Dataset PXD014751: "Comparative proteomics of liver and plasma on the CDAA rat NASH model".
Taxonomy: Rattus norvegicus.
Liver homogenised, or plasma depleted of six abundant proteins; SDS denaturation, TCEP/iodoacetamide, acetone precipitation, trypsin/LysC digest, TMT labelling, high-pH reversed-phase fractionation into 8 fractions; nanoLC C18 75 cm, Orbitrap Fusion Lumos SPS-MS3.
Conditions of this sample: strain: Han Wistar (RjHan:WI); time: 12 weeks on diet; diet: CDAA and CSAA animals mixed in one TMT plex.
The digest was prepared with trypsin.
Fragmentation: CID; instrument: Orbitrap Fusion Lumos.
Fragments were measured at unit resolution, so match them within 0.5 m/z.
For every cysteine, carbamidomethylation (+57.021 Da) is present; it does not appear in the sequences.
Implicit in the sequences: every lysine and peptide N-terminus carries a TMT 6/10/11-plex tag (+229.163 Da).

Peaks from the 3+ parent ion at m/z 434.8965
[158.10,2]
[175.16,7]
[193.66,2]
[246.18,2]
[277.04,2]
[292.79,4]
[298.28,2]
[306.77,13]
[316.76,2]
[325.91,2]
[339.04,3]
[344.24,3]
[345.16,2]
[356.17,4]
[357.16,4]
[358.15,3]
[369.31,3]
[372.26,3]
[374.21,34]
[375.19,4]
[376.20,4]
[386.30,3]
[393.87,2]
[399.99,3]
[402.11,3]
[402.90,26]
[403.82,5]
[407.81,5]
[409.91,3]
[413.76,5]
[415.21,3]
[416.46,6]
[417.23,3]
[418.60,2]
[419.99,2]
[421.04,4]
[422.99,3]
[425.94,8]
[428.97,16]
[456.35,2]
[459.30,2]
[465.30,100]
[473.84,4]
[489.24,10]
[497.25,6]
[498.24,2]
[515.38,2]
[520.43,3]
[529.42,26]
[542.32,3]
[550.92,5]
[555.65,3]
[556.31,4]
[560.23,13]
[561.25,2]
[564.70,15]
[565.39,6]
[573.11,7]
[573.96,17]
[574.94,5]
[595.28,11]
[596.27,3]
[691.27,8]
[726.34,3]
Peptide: RPEMADQAR
How sure: 99%
Competing matches: n/a
Molecular formula: C50[13C]4H92N17[15N]O17S; Theoretical neutral mass: 1301.6713 Da; Precursor error: -2.8 ppm; Share of listed intensity explained: 60%; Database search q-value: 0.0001; Observed mass: 1301.668 Da
Ions assigned:
[158.10,2] "y1-17"
[175.16,7] "y1"
[193.66,2] "?"
[246.18,2] "y2"
[277.04,2] "?"
[292.79,4] "?"
[298.28,2] "?"
[306.77,13] "b3^2+"
[316.76,2] "?"
[325.91,2] "?"
[339.04,3] "?"
[344.24,3] "?"
[345.16,2] "?"
[356.17,4] "y3-18"
[357.16,4] "?"
[358.15,3] "?"
[369.31,3] "?"
[372.26,3] "b4^2+"
[374.21,34] "y3"
[375.19,4] "y3 M+1"
[376.20,4] "?"
[386.30,3] "b1"
[393.87,2] "?"
[399.99,3] "?"
[402.11,3] "?"
[402.90,26] "?"
[403.82,5] "?"
[407.81,5] "?"
[409.91,3] "?"
[413.76,5] "?"
[415.21,3] "?"
[416.46,6] "?"
[417.23,3] "?"
[418.60,2] "?"
[419.99,2] "?"
[421.04,4] "?"
[422.99,3] "?"
[425.94,8] "?"
[428.97,16] "parent-18^3+"
[456.35,2] "?"
[459.30,2] "y8^2+"
[465.30,100] "b6^2+ or b2-18"
[473.84,4] "?"
[489.24,10] "y4"
[497.25,6] "?"
[498.24,2] "?"
[515.38,2] "?"
[520.43,3] "?"
[529.42,26] "b7^2+"
[542.32,3] "?"
[550.92,5] "?"
[555.65,3] "?"
[556.31,4] "?"
[560.23,13] "y5"
[561.25,2] "y5 M+1"
[564.70,15] "b8^2+"
[565.39,6] "?"
[573.11,7] "?"
[573.96,17] "?"
[574.94,5] "?"
[595.28,11] "b3-17"
[596.27,3] "b3-17 M+1"
[691.27,8] "y6"
[726.34,3] "?"